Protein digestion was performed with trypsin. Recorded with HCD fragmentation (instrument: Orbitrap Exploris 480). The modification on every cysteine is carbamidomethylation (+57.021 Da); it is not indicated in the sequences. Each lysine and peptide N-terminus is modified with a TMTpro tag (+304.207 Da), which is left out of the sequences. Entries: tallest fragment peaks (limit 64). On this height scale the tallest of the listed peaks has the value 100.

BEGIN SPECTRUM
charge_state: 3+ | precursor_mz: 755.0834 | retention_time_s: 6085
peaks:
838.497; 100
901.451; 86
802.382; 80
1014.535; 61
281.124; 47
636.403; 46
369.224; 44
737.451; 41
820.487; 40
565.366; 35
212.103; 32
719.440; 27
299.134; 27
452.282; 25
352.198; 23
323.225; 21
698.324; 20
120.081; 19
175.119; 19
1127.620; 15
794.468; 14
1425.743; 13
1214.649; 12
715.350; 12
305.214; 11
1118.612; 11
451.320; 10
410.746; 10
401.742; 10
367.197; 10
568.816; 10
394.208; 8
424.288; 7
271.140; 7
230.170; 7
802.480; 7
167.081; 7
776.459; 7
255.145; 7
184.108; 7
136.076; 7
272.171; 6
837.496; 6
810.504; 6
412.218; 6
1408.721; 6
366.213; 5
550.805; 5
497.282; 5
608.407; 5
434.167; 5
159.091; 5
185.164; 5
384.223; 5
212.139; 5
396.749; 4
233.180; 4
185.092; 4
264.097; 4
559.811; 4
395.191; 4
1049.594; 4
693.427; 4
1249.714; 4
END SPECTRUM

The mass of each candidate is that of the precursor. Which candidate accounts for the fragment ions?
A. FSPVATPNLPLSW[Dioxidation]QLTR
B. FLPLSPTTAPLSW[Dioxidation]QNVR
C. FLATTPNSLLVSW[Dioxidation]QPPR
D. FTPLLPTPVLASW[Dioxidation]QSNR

The answer is C.

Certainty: fairly high
Ion assignments:
- 120.081: Imm-F
- 159.091: Imm-W
- 175.119: y1
- 184.108: PN-CO internal
- 212.103: PN internal
- 255.145: y2-NH3
- 272.171: y2
- 281.124: PNS-H2O internal
- 299.134: PNS internal
- 305.214: tag ion
- 352.198: y3-NH3
- 369.224: y3
- 412.218: PNSL internal
- 424.288: a1
- 434.167: SW[Dioxidation]Q internal
- 452.282: b1
- 497.282: y4
- 565.366: b2
- 608.407: a3
- 636.403: b3
- 698.324: y5-NH3
- 715.350: y5
- 719.440: b4-H2O
- 737.451: b4
- 802.382: y6
- 810.504: a5
- 820.487: b5-H2O
- 838.497: b5
- 901.451: y7
- 1014.535: y8
- 1049.594: b7
- 1118.612: b8-H2O
- 1127.620: y9
- 1214.649: y10
- 1249.714: b9
- 1408.721: y12-NH3
- 1425.743: y12